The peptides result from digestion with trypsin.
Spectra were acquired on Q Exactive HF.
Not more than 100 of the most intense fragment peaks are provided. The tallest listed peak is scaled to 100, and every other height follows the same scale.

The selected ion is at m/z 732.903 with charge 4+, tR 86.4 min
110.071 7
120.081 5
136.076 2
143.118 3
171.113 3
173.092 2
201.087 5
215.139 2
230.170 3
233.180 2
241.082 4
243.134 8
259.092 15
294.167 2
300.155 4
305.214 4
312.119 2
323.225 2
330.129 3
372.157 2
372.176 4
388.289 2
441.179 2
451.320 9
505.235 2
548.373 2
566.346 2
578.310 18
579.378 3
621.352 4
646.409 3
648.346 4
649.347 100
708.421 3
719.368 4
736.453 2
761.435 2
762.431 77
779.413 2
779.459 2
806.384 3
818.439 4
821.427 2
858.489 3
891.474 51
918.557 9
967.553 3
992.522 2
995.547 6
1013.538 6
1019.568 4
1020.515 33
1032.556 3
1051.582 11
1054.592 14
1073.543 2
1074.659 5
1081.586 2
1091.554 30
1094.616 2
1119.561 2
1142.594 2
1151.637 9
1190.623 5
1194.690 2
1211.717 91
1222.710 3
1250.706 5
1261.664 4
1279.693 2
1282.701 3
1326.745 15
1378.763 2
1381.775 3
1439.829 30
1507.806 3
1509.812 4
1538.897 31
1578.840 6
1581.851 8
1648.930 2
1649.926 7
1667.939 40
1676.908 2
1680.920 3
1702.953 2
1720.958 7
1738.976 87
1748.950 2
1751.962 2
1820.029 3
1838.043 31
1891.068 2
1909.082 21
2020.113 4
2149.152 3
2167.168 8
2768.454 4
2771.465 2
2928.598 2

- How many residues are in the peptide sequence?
  21 residues.

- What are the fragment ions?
  451.320,y1
579.378,y2
708.421,y3
918.557,y5
1074.659,y6
1211.717,y7
1326.745,y8
1439.829,y9
1538.897,y10
1667.939,y11
1738.976,y12
1838.043,y13
1909.082,y14
1019.568,y15++
2167.168,y16
578.310,b3
649.347,b4
762.431,b5
891.474,b6
1020.515,b7
1091.554,b8
1190.623,b9
1261.664,b10
1194.690,y7-NH3
761.435,y10-NH3++
1649.926,y11-H2O
1720.958,y12-H2O
1820.029,y13-H2O
1891.068,y14-H2O
2020.113,y15-H2O
2149.152,y16-H2O
1073.543,b8-H2O
621.352,a4
992.522,a7
2928.598,precursor
143.118,internal-AV-CO
171.113,internal-AV
173.092,internal-EA-CO
201.087,internal-EA
215.139,internal-LE-CO
241.082,internal-EE-H2O
243.134,internal-LE
259.092,internal-EE
294.167,internal-HR
300.155,internal-EAV
312.119,internal-EEA-H2O
330.129,internal-EEA
372.176,internal-LEE
110.071,immonium H
305.214,tag ion

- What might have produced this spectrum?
  [TMTpro]-SDAALEEAVAEVLDHRPIEQK[TMTpro] [0.99]

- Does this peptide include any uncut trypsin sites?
  Count: 0.

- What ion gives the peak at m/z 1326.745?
  That's y8 at m/z 1326.745, in other words the last 8 residues (DHRPIEQK), charge 1+.